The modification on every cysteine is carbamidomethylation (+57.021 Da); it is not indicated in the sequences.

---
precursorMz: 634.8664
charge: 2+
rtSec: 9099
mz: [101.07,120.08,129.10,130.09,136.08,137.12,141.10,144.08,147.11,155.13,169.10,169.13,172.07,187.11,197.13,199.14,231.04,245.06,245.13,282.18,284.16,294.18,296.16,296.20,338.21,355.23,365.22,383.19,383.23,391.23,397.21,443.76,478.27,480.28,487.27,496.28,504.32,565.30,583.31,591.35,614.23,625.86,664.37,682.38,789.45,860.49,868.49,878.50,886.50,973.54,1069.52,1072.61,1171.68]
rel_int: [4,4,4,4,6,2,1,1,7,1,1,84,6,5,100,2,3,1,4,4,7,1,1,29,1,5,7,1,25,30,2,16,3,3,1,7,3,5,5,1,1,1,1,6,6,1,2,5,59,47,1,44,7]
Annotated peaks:
ion	m/z
y1 +K	147.11
y2 +F	294.18
y3 +P	391.23
y4 +I	504.32
y5 +S	591.35
y7 +PT	789.45
y8 +P	886.50
y8^2+	443.76
y9 +S	973.54
y9^2+	487.27
y10 +V	1072.61
y11 +V	1171.68
b2 +PV	197.13
b3 +V	296.20
b4 +S	383.23
b5 +P	480.28
b9	878.50
y1-H2O	129.10
y1-NH3	130.09
y8-H2O	868.49
y9-H2O^2+	478.27
b4-H2O	365.22
b9-H2O	860.49
a2	169.13
a4	355.23
precursor-H2O^2+	625.86
int. VS-H2O	169.10
int. VS	187.11
int. VV	199.14
int. PF	245.13
int. VSP	284.16
int. PPT	296.16
int. SPPT	383.19
int. PPTSI	496.28
immonium F	120.08
Proposed sequence: PVVSPPTSIPFK (confidence 99%)
Mods: none
Elemental formula: C61H97N13O16
Intensity explained: 91%
Backbone bonds with an ion: 10 of 11
Precursor neutral mass: 1267.718 Da

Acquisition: Sample organism: Homo sapiens. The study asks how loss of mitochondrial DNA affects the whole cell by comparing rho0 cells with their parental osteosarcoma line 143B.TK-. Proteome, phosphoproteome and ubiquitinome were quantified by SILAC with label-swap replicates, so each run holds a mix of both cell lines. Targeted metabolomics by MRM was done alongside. Recorded for this sample: material: cells; strain: 143B.TK- and its rho0 derivative (mixed); method: SILAC labelling, Q Exactive; silac mix: rho0 cells versus parental 143B.TK- cells. The fragmentation method was HCD.